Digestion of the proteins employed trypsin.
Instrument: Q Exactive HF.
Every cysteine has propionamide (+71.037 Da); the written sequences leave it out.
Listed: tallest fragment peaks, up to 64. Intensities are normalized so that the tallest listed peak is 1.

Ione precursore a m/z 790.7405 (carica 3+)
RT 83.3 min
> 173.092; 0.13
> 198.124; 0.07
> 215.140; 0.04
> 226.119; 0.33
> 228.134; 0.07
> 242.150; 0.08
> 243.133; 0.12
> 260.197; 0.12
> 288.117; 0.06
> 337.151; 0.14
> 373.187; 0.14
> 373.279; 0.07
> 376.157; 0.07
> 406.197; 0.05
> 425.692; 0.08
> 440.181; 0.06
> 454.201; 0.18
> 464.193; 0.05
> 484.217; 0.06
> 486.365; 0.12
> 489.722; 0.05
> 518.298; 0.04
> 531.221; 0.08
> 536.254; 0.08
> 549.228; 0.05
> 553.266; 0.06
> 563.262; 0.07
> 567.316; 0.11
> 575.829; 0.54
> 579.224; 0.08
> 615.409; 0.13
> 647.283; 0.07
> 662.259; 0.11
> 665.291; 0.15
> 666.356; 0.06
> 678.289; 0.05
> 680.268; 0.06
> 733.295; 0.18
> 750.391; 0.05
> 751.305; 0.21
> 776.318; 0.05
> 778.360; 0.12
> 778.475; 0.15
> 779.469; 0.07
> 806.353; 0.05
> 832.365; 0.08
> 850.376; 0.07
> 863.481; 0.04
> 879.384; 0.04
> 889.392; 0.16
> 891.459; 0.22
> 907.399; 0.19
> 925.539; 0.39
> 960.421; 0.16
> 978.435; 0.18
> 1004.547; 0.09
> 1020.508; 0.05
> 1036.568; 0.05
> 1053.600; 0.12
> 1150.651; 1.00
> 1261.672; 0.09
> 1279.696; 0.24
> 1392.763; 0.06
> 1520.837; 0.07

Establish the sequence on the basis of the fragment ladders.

The precursor at m/z 790.7405, charge 3+, has a neutral mass of 2369.200 Da.

Reading from the C-terminal end, the y series starts at water plus a proton (19.018):
y2 260.197: +241.179 = a gap, perhaps K + L/I
y3 373.279: +113.082 = L/I
y4 486.365: +113.086 = L/I
y5 615.409: +129.044 = E
y6 778.475: +163.066 = Y
y7 925.539: +147.064 = F
y8 1053.600: +128.061 = Q
y9 1150.651: +97.051 = P
y10 1279.696: +129.045 = E
y? 1520.837: +241.141 = a gap, perhaps L/I + Q
Delta (MH+ - last y): 849.37 = unidentified residues

b series, read from the N-terminus, starting from a proton (1.007):
b2 173.092: +172.085 = a gap, perhaps A + T
b3 288.117: +115.025 = D
b? 549.228: +261.111 = a gap, perhaps F + N
b? 680.268: +131.040 = M
b? 751.305: +71.037 = A
b? 850.376: +99.071 = V
b? 907.399: +57.023 = G
b? 978.435: +71.036 = A

Across the two ladders, b 978.435 to the complement of y 1279.696: 113.08 = L/I

These singly charged ions give only part of the sequence: (172.085 Da)D(261.111 Da)MAVGALEPQFYELL(241.179 Da). L is written for L/I.

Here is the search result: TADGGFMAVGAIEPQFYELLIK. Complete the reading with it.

172.085 = TA (calculated 172.085)
261.111 = GGF (calculated 261.111)
241.179 = IK (calculated 241.179)
The whole peptide comes to 2369.198 Da, against 2369.200 measured.

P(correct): 99%
Peaks accounted for: 1150.651 = y9, 575.829 = y9(2+), 925.539 = y7, 226.119 = PQ internal, 1279.696 = y10, 751.305 = b8, 907.399 = b10, 978.435 = b11, 733.295 = b8-H2O, 960.421 = b11-H2O, 889.392 = b10-H2O, 778.475 = y6, 665.291 = PQFYE internal, 373.187 = PQF internal, 173.092 = b2, 615.409 = y5, 260.197 = y2, 243.133 = IE internal, 486.365 = y4, 1053.600 = y8, 567.316 = y9-NH3(2+), 662.259 = b7-H2O, 1261.672 = y10-H2O, 531.221 = b6-H2O, 242.150 = GAI internal, 832.365 = b9-H2O, 536.254 = PQFY internal, 373.279 = y3, 1520.837 = y13, 850.376 = b9, 198.124 = PQ-CO internal, 228.134 = AVG internal, 680.268 = b7, 553.266 = FYEL internal, 440.181 = FYE internal, 288.117 = b3, 406.197 = YEL internal, 549.228 = b6, 1036.568 = y8-NH3, 215.140 = IE-CO internal, 518.298 = y8-H2O(2+)